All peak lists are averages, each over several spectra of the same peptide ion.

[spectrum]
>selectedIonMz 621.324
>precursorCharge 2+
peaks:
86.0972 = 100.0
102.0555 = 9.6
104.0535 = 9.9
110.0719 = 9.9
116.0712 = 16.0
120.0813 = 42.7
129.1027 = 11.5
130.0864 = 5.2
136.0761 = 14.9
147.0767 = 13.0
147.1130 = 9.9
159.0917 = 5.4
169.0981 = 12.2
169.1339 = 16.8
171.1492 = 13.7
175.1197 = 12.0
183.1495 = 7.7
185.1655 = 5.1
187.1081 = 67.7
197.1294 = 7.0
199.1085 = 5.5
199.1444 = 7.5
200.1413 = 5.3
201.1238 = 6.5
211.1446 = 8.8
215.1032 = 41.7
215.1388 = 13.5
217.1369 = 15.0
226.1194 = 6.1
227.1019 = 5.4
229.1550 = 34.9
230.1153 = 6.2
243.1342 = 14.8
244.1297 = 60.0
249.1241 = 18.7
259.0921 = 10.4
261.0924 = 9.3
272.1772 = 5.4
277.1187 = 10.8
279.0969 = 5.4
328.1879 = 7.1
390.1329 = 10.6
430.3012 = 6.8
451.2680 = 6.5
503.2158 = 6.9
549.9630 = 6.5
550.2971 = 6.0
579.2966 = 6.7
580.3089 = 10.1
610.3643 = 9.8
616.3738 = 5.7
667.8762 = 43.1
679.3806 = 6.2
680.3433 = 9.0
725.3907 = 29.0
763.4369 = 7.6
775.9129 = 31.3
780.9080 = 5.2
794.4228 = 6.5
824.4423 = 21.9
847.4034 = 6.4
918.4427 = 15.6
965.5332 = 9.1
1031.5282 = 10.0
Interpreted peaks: 86.0972 is immonium L/I, 102.0555 is immonium E, 120.0813 is immonium F, 129.1027 is y1-H2O, 130.0864 is y1-NH3, 147.1130 is y1, 249.1241 is a2, 277.1187 is b2, 430.3012 is y4, 616.3738 is y6, 763.4369 is y7, 965.5332 is y9
Call: FETTFADLGLK - almost certain
Modifications: none; Monoisotopic mass: 1240.6340 Da; Share of listed intensity explained: 25%; Bond coverage: 5 of 10; Protein's organism: Escherichia coli; Order not fixed by the main ion series: F1-E2, A6-D7, L8-L10

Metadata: The material is from Escherichia coli. How were the ions fragmented? By HCD.